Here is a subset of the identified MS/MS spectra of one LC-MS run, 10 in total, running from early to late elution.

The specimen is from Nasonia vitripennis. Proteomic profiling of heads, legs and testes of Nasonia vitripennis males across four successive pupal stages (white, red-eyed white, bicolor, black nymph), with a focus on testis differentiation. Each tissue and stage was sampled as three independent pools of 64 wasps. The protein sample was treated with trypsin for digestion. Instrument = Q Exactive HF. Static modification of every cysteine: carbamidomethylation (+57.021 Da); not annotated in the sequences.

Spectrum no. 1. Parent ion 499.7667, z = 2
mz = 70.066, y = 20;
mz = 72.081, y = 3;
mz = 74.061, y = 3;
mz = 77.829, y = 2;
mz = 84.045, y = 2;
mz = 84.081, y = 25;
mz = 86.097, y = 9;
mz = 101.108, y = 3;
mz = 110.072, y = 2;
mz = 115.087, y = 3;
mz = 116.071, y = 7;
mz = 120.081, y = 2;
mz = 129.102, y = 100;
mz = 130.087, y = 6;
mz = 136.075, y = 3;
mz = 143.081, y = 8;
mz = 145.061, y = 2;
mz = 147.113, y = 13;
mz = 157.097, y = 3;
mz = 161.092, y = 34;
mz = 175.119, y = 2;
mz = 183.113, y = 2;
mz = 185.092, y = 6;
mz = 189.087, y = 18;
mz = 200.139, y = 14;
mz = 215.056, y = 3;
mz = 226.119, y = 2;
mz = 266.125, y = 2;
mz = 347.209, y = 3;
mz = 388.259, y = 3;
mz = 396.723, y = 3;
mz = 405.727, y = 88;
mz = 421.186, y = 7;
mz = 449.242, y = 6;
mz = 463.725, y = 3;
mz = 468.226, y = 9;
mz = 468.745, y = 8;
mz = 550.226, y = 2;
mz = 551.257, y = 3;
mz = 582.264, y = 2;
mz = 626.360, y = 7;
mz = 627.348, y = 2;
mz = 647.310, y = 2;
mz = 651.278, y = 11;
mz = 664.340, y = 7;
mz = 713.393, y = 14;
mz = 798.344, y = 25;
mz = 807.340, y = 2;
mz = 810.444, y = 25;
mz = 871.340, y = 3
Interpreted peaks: 147.113 y1 +K; 388.259 y3 +QL; 626.360 y5 +TH; 713.393 y6 +S; 810.444 y7 +P; 405.727 y7++; 449.242 y8++ +S; 189.087 b2 +TS; 129.102 y1-H2O; 130.087 y1-NH3; 396.723 y7-H2O++; 74.061 a1; 161.092 a2; 157.097 SP-CO internal; 185.092 SP internal; 266.125 HQ internal; 551.257 PSTHQ internal; 664.340 PSTHQL internal; 70.066 Imm-P; 84.045 Imm-Q-NH3; 84.081 Imm-K-NH3; 86.097 Imm-L/I; 101.108 Imm-K; 110.072 Imm-H
Suggested sequence: TSPSTHQLK (almost certain)
Formula: C42H71N13O15 | Measured neutral mass: 997.519 Da
Probably mixed in: AKFTECNK/2 at m/z 499.24, with 200.139 b2; 347.209 b3; 421.186 y3; 550.226 y4; 651.278 y5; 798.344 y6

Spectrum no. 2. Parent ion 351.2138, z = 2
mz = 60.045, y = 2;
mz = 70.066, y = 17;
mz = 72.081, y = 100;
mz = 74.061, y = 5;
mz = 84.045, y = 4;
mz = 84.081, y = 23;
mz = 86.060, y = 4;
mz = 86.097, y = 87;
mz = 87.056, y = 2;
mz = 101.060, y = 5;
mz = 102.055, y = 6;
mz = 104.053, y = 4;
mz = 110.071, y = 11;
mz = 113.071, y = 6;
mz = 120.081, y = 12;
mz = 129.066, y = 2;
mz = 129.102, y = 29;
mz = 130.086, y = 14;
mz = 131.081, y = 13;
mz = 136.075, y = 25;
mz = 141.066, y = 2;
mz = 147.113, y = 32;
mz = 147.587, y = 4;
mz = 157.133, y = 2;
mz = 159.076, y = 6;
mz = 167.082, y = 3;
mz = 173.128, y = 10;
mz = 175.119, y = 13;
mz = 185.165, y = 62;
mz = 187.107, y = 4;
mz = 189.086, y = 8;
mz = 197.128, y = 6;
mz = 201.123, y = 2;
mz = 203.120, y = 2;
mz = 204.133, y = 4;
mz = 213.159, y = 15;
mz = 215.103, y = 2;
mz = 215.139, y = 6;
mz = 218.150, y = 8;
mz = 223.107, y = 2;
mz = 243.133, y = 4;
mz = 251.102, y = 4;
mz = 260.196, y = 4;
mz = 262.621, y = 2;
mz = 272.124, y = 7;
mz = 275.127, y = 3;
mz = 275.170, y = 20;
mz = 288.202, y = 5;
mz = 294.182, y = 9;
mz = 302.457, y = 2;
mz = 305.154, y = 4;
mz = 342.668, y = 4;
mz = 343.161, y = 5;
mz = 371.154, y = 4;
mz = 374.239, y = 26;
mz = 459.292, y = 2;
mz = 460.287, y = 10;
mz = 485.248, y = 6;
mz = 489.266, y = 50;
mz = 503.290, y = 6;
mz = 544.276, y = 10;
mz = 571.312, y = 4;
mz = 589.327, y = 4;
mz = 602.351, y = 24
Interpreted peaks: 147.113 y1 +K; 218.150 y2 +A; 275.170 y3 +G; 374.239 y4 +V; 489.266 y5 +D; 602.351 y6 +L; 213.159 b2 +VL; 129.102 y1-H2O; 130.086 y1-NH3; 201.123 y2-NH3; 185.165 a2; 129.066 GA internal; 187.107 DV-CO internal; 215.103 DV internal; 272.124 DVG internal; 343.161 DVGA internal; 72.081 Imm-V; 84.081 Imm-K-NH3; 86.097 Imm-L/I
Suggested sequence: VLDVGAK (almost certain)
Formula: C31H56N8O10 | Protein: Sarcosine dehydrogenase (A0A7M7H5V6) | Measured neutral mass: 700.413 Da

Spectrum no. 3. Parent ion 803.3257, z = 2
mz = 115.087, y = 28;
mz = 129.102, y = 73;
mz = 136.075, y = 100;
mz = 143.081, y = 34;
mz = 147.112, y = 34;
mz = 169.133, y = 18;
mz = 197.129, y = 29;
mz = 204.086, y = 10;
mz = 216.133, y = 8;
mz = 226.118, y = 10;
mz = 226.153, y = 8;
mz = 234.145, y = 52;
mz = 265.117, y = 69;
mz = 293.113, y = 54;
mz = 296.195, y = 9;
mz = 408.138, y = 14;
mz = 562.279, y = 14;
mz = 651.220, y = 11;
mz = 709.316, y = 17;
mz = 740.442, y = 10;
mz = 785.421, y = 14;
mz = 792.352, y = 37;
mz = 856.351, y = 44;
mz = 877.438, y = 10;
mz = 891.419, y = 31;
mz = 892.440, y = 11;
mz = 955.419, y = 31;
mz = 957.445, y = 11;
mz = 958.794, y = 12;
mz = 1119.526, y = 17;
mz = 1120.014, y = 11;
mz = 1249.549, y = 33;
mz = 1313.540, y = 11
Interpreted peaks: 147.112 y1 +K; 234.145 y2 +S; 562.279 y5 +NDV; 709.316 y6 +M(+15.99); 856.351 y7 +M(+15.99); 955.419 y8 +V; 1313.540 y11 +DNE; 293.113 b2 +YE; 408.138 b3 +D; 651.220 b5 +NE; 129.102 y1-H2O; 216.133 y2-H2O; 792.352 y7-CH4SO; 891.419 y8-CH4SO; 265.117 a2; 136.075 Imm-Y
Suggested sequence: YEDNEVM(+15.99)M(+15.99)NDVSK (almost certain)
Formula: C64H100N16O28S2 | Measured neutral mass: 1604.637 Da

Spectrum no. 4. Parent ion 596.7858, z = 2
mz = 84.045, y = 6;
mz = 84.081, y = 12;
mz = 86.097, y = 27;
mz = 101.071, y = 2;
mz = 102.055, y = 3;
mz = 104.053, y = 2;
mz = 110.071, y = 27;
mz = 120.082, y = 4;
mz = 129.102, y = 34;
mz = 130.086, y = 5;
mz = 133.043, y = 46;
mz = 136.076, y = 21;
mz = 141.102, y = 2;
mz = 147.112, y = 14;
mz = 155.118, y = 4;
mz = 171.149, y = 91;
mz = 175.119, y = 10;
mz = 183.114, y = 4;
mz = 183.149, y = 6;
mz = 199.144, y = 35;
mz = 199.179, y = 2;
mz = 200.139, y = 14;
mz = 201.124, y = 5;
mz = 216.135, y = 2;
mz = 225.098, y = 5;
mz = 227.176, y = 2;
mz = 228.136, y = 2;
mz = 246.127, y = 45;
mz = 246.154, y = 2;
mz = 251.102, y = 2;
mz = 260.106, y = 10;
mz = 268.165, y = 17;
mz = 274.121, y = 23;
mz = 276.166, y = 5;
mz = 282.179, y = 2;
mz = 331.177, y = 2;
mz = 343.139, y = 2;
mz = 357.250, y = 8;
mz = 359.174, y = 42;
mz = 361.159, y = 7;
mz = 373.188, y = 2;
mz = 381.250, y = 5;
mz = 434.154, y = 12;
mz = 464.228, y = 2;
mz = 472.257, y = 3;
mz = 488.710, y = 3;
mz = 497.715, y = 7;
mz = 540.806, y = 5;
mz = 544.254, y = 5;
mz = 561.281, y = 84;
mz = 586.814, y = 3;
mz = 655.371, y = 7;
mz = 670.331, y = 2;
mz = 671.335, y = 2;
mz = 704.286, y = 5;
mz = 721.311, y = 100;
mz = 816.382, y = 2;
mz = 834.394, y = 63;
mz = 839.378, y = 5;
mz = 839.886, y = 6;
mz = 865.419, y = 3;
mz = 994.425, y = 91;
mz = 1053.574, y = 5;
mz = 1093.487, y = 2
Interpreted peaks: 175.119 y1 +R; 276.166 y2 +T; 464.228 y4 +GM; 561.281 y5 +P; 721.311 y6 +C; 361.159 y6++; 834.394 y7 +I; 994.425 y8 +C; 497.715 y8++; 1093.487 y9 +V; 199.144 b2 +VV; 359.174 b3 +C; 472.257 b4 +I; 544.254 y5-NH3; 704.286 y6-NH3; 816.382 y7-H2O; 488.710 y8-H2O++; 171.149 a2; 331.177 a3; 246.127 CI-CO internal; 260.106 VC internal; 274.121 CI internal; 373.188 VCI internal; 434.154 CIC internal; 86.097 Imm-L/I; 104.053 Imm-M; 133.043 Imm-C(cam)
Suggested sequence: VVCICPGMTR (almost certain)
Formula: C48H85N15O14S3 | Protein: Uncharacterized protein (A0A7M7H3I1) | Measured neutral mass: 1191.557 Da

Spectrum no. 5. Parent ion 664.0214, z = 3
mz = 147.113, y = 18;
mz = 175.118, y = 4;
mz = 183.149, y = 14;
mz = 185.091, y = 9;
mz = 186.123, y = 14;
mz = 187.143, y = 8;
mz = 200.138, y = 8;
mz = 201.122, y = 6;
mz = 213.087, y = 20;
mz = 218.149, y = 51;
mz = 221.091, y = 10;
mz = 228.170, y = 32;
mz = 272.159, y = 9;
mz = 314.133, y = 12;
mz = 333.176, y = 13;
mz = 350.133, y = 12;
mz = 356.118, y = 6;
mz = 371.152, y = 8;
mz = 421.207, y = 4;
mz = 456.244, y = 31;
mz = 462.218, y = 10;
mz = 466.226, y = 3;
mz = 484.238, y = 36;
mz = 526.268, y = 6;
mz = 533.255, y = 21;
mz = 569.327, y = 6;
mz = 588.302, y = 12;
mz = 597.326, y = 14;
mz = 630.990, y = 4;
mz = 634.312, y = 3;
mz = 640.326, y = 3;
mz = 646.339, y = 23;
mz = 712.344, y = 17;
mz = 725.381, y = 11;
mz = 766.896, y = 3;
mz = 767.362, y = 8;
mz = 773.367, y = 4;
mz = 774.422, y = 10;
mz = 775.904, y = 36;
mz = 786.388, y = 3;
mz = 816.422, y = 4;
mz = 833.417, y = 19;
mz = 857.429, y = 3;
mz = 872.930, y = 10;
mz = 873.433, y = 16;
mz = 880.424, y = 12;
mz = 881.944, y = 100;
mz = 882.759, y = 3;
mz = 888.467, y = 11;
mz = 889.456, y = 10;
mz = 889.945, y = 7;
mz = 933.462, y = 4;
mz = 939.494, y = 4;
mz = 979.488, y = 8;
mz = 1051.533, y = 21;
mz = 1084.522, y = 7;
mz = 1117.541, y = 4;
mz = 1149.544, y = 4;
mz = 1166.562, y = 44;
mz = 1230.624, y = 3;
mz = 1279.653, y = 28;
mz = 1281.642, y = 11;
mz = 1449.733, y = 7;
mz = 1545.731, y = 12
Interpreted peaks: 147.113 y1 +K; 218.149 y2 +A; 333.176 y3 +D; 462.218 y4 +E; 533.255 y5 +A; 646.339 y6 +L; 888.467 y8 +NK; 1051.533 y9 +Y; 526.268 y9++; 1166.562 y10 +D; 1279.653 y11 +I; 640.326 y11++; 725.381 y13++ +GL; 775.904 y14++ +T; 833.417 y15++ +D; 881.944 y16++ +P; 588.302 y16+++; 228.170 b2 +VK; 200.138 y2-H2O; 201.122 y2-NH3; 1149.544 y10-NH3; 766.896 y14-H2O++; 872.930 y16-H2O++; 873.433 y16-NH3++; 185.091 PD-CO internal; 213.087 PD internal; 272.159 TGL internal; 314.133 PDT internal; 371.152 PDTG internal; 484.238 PDTGL internal; 597.326 PDTGLI internal
Suggested sequence: VKPDTGLIDYNKLAEDAK (almost certain)
Formula: C88H144N22O30 | Measured neutral mass: 1989.042 Da

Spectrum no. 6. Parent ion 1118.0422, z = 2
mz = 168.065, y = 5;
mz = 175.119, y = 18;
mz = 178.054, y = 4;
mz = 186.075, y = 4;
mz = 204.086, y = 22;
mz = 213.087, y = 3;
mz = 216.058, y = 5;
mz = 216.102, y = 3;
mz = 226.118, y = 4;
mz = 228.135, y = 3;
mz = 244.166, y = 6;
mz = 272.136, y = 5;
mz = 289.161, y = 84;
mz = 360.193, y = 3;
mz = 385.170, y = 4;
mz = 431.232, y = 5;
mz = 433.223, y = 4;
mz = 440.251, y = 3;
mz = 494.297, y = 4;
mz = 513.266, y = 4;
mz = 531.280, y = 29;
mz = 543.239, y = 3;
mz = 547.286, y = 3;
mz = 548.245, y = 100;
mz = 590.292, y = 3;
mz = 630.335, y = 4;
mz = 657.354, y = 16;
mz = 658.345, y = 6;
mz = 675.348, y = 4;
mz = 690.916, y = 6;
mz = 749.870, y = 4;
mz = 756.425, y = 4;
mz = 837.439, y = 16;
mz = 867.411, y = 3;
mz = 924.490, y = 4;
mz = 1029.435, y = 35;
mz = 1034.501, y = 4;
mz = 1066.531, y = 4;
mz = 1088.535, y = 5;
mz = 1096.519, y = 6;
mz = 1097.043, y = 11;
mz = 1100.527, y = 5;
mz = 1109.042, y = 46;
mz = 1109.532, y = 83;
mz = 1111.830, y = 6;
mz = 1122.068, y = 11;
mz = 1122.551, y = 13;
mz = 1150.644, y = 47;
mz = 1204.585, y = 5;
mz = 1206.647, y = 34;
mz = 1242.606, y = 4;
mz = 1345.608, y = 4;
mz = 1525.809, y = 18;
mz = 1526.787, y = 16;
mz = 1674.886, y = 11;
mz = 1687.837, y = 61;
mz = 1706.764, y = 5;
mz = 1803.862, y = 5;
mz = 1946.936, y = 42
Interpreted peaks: 175.119 y1 +R; 289.161 y2 +N; 590.292 y5 +SVD; 1206.647 y11; 1687.837 y15; 433.223 b3 +RFE; 548.245 b4 +D; 1029.435 b8; 749.870 b13++; 1946.936 b17; 272.136 y2-NH3; 1109.042 p-H2O++; 1109.532 p-NH3++
Suggested sequence: RFEDHTQDVLSVAFSVDNR (highly likely)
Formula: C96H147N29O33 | Protein: Small ribosomal subunit protein RACK1 (100117752, A0A7M7QRJ8) | Measured neutral mass: 2234.070 Da

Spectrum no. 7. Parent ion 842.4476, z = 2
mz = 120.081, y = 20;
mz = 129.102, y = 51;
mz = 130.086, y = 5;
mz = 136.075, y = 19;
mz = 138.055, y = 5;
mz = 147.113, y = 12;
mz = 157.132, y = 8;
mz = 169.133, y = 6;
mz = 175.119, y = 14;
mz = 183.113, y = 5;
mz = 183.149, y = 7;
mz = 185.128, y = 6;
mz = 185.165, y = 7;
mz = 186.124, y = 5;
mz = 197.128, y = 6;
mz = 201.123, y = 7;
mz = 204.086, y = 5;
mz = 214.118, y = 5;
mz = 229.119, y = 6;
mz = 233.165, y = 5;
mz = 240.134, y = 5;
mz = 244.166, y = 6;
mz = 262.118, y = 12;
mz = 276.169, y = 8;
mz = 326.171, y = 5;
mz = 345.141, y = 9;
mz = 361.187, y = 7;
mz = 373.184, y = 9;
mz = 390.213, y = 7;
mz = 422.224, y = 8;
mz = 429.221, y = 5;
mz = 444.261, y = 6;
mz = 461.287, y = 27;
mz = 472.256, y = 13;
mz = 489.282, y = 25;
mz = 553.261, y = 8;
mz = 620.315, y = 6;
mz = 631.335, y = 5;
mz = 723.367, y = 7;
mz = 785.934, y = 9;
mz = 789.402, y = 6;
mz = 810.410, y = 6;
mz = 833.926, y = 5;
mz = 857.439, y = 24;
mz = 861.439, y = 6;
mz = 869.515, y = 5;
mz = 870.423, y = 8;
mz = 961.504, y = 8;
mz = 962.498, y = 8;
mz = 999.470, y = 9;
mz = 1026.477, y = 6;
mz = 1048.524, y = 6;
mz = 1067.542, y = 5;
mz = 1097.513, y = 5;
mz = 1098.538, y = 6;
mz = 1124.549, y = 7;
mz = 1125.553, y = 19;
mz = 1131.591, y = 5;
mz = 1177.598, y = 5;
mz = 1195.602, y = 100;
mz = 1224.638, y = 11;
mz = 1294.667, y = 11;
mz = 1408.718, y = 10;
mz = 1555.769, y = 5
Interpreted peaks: 147.113 y1 +K; 422.224 y4 +SST; 553.261 y5 +M; 723.367 y7 +GL; 870.423 y8 +F; 999.470 y9 +E; 1098.538 y10 +V; 1195.602 y11 +P; 1294.667 y12 +V; 1408.718 y13 +N; 1555.769 y14 +F; 276.169 b2 +KF; 390.213 b3 +N; 489.282 b4 +V; 961.504 b8; 1131.591 b10 +GL; 129.102 y1-H2O; 130.086 y1-NH3; 1177.598 y11-H2O; 373.184 b3-NH3; 472.256 b4-NH3; 461.287 a4; 833.926 p-NH3++; 169.133 VP-CO internal; 186.124 NV-CO internal; 197.128 VP internal; 201.123 VE-CO internal; 214.118 NV internal; 229.119 VE internal; 262.118 FN internal; 326.171 PVE internal; 361.187 FNV internal; 120.081 Imm-F
Suggested sequence: KFNVPVEFGLMSSTK (highly likely)
Formula: C77H122N18O22S | Protein: Apolipophorins (100120378, A0A7M7G5E8) | Measured neutral mass: 1682.881 Da

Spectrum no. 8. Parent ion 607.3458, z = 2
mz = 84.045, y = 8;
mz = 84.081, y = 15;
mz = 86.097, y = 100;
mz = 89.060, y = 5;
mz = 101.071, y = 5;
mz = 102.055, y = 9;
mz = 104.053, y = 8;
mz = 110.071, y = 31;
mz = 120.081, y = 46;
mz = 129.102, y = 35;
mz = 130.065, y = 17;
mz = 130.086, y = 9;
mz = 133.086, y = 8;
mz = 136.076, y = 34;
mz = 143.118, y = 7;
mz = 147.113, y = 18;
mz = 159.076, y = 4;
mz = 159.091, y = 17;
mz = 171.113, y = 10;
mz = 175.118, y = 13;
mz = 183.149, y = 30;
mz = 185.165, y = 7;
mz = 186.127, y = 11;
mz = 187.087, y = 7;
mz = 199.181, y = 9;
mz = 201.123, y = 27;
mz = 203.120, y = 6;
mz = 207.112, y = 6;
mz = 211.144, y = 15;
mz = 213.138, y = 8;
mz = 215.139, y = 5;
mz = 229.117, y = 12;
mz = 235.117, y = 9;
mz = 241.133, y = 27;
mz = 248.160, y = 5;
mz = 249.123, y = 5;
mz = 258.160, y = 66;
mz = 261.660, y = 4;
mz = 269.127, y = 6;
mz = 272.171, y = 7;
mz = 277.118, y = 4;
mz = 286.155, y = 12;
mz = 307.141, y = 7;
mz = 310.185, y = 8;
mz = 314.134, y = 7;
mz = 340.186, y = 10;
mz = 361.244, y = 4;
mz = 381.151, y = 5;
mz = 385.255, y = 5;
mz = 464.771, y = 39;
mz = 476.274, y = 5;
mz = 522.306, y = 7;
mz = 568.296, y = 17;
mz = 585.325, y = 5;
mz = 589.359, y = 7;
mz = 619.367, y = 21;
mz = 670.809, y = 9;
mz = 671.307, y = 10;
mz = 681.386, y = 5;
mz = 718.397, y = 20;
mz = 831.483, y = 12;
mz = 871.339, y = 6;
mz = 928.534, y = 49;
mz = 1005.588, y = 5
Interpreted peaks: 147.113 y1 +K; 248.160 y2 +T; 361.244 y3 +I; 476.274 y4 +D; 589.359 y5 +I; 718.397 y6 +E; 831.483 y7 +L; 928.534 y8 +P; 464.771 y8++; 286.155 b2 +WV; 129.102 y1-H2O; 130.086 y1-NH3; 258.160 a2; 340.186 PLE internal; 568.296 PLEID internal; 84.045 Imm-E-H2O; 84.081 Imm-K-NH3; 86.097 Imm-L/I; 102.055 Imm-E; 159.091 Imm-W
Suggested sequence: WVPLEIDITK (almost certain)
Formula: C58H92N12O16 | Measured neutral mass: 1212.677 Da

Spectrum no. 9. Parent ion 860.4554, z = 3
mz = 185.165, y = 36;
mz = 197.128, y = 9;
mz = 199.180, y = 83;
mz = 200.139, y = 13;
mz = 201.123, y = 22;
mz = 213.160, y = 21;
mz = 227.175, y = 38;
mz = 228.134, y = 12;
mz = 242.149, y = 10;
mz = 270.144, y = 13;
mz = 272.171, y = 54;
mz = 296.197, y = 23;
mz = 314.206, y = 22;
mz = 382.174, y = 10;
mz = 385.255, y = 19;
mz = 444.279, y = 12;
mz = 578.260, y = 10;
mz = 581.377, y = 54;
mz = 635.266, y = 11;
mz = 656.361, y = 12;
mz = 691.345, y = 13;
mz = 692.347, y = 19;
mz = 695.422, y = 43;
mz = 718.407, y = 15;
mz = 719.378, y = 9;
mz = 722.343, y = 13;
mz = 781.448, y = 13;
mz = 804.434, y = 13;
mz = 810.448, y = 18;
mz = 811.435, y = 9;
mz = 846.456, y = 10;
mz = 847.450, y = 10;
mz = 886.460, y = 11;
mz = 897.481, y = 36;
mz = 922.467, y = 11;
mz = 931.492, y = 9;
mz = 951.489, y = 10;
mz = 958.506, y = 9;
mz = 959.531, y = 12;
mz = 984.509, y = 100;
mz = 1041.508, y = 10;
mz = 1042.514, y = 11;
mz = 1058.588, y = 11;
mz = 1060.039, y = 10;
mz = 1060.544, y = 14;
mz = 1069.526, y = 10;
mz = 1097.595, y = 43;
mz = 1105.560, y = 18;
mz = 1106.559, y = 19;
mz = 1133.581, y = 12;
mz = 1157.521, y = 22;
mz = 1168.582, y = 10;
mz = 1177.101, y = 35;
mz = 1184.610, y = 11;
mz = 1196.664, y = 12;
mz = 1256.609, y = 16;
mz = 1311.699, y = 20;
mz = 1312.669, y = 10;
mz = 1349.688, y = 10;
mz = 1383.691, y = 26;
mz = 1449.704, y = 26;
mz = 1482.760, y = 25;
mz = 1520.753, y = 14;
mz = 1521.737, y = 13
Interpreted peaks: 272.171 y2 +PR; 385.255 y3 +L; 581.377 y5 +PV; 695.422 y6 +N; 810.448 y7 +D; 897.481 y8 +S; 984.509 y9 +S; 1097.595 y10 +I; 1196.664 y11 +V; 1311.699 y12 +D; 886.460 y16++; 1060.039 y19++ +FAE; 1133.581 y20++ +F; 1177.101 y21++ +S; 227.175 b2 +LI; 314.206 b3 +S; 1383.691 b12; 692.347 b12++; 1482.760 b13 +V; 1168.582 y21-NH3++; 296.197 b3-H2O; 199.180 a2; 185.165 VI-CO internal; 197.128 PV internal; 201.123 IS internal; 213.160 VI internal; 382.174 SFF internal; 1060.544 y19++ isotope
Suggested sequence: LISFFAEAFNKDVISSDNPVLPR (almost certain)
Formula: C119H183N29O35 | Protein: TOG domain-containing protein (100114314, A0A7M7G908) | Measured neutral mass: 2578.344 Da

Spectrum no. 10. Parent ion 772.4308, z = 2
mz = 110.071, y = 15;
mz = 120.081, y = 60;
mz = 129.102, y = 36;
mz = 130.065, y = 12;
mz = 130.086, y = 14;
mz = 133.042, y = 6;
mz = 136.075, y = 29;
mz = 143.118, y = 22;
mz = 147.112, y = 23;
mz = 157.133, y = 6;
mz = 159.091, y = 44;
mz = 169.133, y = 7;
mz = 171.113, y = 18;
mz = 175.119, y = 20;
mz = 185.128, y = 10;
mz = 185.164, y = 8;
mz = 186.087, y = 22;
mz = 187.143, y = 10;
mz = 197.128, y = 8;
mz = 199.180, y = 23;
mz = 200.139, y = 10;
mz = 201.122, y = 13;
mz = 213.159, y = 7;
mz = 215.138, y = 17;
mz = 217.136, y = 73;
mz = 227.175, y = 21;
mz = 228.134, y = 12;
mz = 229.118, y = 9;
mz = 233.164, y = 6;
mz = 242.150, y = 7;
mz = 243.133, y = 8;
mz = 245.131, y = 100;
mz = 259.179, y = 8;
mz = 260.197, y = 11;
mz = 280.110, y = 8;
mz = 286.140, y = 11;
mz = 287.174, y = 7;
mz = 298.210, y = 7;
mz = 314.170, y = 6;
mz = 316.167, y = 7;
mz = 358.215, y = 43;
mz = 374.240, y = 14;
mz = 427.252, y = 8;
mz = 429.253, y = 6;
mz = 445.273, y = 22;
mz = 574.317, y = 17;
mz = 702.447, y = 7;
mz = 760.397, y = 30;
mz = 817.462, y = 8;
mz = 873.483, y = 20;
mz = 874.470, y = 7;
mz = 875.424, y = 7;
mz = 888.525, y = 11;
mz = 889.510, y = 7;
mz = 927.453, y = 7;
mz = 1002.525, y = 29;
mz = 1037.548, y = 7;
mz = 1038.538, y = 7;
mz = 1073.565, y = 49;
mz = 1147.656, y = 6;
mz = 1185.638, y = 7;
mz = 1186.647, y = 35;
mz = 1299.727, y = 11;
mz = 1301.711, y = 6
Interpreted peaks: 147.112 y1 +K; 260.197 y2 +I; 374.240 y3 +N; 445.273 y4 +A; 574.317 y5 +E; 760.397 y6 +W; 873.483 y7 +L; 1002.525 y8 +E; 1073.565 y9 +A; 1186.647 y10 +L; 1299.727 y11 +I; 245.131 b2 +ML; 358.215 b3 +I; 129.102 y1-H2O; 130.086 y1-NH3; 217.136 a2; 157.133 LA-CO internal; 185.128 LA internal; 186.087 AN internal; 199.180 LI-CO internal; 200.139 NI-CO internal; 215.138 EL-CO internal; 227.175 LI internal; 228.134 NI internal; 243.133 EL internal; 298.210 ILA internal; 314.170 LAE internal; 427.252 ILAE internal; 159.091 Imm-W
Suggested sequence: MLILAELWEANIK (almost certain)
Formula: C72H118N16O19S | Protein: histidine--tRNA ligase (100121501, A0A7M7Q843) | Measured neutral mass: 1542.847 Da